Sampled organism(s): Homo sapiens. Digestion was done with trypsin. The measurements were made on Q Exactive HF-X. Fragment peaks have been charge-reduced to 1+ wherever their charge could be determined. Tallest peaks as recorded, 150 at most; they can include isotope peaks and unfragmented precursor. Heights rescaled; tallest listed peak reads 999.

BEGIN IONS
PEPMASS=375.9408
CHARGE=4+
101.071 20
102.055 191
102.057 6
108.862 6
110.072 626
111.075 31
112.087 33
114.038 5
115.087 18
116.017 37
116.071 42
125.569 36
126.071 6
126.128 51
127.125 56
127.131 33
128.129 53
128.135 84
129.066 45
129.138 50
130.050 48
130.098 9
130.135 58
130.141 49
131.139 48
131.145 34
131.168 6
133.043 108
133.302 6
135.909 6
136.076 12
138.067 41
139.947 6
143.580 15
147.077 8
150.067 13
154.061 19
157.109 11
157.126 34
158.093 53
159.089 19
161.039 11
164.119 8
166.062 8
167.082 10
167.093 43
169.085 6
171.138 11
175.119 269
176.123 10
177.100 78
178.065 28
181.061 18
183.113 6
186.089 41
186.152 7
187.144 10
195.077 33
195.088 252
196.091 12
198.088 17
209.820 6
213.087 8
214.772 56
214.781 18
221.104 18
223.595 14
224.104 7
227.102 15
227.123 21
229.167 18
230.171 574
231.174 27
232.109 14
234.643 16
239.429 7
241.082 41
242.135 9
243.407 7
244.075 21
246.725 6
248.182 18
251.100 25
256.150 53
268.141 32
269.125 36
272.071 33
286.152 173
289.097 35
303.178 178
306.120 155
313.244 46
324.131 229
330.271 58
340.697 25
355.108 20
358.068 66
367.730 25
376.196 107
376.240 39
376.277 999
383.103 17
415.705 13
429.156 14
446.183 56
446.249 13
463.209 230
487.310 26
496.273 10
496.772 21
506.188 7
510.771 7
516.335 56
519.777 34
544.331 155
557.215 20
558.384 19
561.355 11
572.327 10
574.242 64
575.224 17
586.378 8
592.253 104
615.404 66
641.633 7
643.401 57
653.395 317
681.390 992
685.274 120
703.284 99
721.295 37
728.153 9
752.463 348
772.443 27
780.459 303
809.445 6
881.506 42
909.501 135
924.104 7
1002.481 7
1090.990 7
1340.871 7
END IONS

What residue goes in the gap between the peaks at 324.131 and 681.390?
The gap amounts to 357.259; the matching residue is lysine (K) with a TMT 6/10/11-plex tag at residue mass 357.258.

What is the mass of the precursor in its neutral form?
1499.734 Da [(m/z − 1.00728) × 4].

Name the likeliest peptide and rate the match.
{"HGEK(+229.16)VEEC(+57.02)QR": 0.99}

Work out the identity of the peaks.
101.071 (imm. Q) | 102.055 (imm. E) | 110.072 (imm. H) | 111.075 (imm. H+i) | 112.087 (imm. R-NH3) | 126.128 (reporter ion) | 127.125 (reporter ion) | 127.131 (reporter ion) | 128.129 (reporter ion) | 128.135 (reporter ion) | 129.138 (reporter ion) | 130.135 (reporter ion) | 130.141 (reporter ion) | 131.139 (reporter ion) | 131.145 (reporter ion) | 133.043 (imm. C(cam)) | 143.580 (y2-NH3(2+)) | 157.109 (y1-H2O) | 158.093 (y1-NH3) | 167.093 (a2) | 175.119 (y1) | 176.123 (y1+i) | 195.088 (b2) | 196.091 (b2+i) | 223.595 (y3-NH3(2+)) | 230.171 (whole tag) | 231.174 (whole tag+i) | 232.109 (y3(2+)) | 286.152 (y2-NH3) | 289.097 (int(C(+57.02)Q)) | 303.178 (y2) | 306.120 (b3-H2O) | 324.131 (b3) | 446.183 (y3-NH3) | 446.249 (b6-H2O(2+)) | 463.209 (y3) | 487.310 (int(EK(+229.16))) | 510.771 (b7-H2O(2+)) | 519.777 (b7(2+)) | 544.331 (int(GEK(+229.16))) | 574.242 (y4-H2O) | 575.224 (y4-NH3) | 586.378 (int(EK(+229.16)V)) | 592.253 (y4) | 643.401 (int(GEK(+229.16)V)) | 653.395 (a4) | 681.390 (b4) | 703.284 (y5-H2O) | 721.295 (y5) | 752.463 (a5) | 780.459 (b5) | 881.506 (a6) | 909.501 (b6)

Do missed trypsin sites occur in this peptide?
1, on the C-terminal side of K4.

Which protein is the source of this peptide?
Plectin (PLEC, Q15149), residues 1398 to 1407.

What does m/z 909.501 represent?
That peak, m/z 909.501, is b6: the first 6 residues (HGEKVE), charge 1+.

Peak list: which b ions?
b2, b3, b4, b5, b6 and b7.